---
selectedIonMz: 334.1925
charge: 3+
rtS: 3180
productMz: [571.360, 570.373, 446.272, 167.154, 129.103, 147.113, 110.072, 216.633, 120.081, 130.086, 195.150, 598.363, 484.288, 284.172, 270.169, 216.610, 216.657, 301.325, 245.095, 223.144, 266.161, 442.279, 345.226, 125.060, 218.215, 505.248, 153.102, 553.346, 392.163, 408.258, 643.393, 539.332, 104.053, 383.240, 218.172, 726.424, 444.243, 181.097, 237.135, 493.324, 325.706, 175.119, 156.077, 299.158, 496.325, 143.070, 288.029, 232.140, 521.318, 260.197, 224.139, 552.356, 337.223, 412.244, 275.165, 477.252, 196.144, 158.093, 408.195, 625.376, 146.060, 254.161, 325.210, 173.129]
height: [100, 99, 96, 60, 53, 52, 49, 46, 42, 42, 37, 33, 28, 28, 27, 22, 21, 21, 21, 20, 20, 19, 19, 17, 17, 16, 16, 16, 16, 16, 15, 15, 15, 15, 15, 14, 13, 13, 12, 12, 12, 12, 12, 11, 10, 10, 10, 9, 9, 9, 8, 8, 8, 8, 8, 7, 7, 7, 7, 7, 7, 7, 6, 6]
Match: IPM(ox)FIVHK, probability 0.99
Chemical formula: C48H77N11O10S
Calculated mass: 999.5576 Da
Precursor error: -1.9 ppm
Bond coverage: 6 of 7
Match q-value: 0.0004
Protein's organism: Mus musculus
Neutral mass: 999.556 Da
Marked peaks: 129.103 y1-H2O, 147.113 y1, 110.072 imm(H), 120.081 imm(F), 130.086 y1-NH3, 284.172 y2, 266.161 y2-H2O, 505.248 b4, 392.163 internal-PM(ox)F, 643.393 y5, 104.053 imm(M), 383.240 y3, 444.243 y7++, 496.325 y4, 412.244 y7-CH4SO++, 477.252 a4, 408.195 internal-M(ox)FI

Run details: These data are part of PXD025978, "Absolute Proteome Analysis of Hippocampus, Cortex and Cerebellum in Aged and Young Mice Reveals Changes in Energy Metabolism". Origin (species): Mus musculus. The proteins had been digested by trypsin. Precursors were fragmented using HCD; instrument: Q Exactive HF.